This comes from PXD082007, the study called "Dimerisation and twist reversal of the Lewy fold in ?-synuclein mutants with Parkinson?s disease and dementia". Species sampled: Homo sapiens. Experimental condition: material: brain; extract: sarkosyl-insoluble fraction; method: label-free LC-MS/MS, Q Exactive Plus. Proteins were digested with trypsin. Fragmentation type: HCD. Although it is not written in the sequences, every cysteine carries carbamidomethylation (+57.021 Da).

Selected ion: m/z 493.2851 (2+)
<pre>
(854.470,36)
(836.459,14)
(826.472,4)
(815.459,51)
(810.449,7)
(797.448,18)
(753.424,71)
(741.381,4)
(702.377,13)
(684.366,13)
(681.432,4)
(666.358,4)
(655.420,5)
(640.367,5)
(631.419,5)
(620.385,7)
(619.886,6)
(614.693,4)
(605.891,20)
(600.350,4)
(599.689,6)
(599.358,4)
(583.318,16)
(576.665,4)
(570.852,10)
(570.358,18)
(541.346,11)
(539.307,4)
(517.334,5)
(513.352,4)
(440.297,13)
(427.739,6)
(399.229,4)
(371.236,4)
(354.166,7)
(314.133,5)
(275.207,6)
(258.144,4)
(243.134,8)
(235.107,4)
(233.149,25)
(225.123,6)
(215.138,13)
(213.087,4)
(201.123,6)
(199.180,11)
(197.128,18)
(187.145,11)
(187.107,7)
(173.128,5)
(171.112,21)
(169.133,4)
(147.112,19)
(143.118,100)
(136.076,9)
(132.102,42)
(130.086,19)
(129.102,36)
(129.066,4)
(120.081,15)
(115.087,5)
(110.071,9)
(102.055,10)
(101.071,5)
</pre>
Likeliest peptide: GILRTPDTI
Certainty: 99%
Mods: none
Error: -4.8 ppm
Share of listed intensity explained: 57%
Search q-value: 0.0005
Protein match: Clathrin heavy chain 1 (CLTC, Q00610)
Fragment annotation:
  143.118 a2
  753.424 b7
  815.459 y7
  132.102 y1
  854.470 b8
  233.149 y2
  171.112 b2
  797.448 y7-18
  836.459 b8-18
  702.377 y6
  440.297 b4
  684.366 y6-18
  215.138 y2-18
  541.346 b5
  620.385 b6-18
  427.739 b8(2+)
  314.133 internal TPD
  213.087 internal PD
  826.472 a8
  399.229 y7-18(2+)
  513.352 a5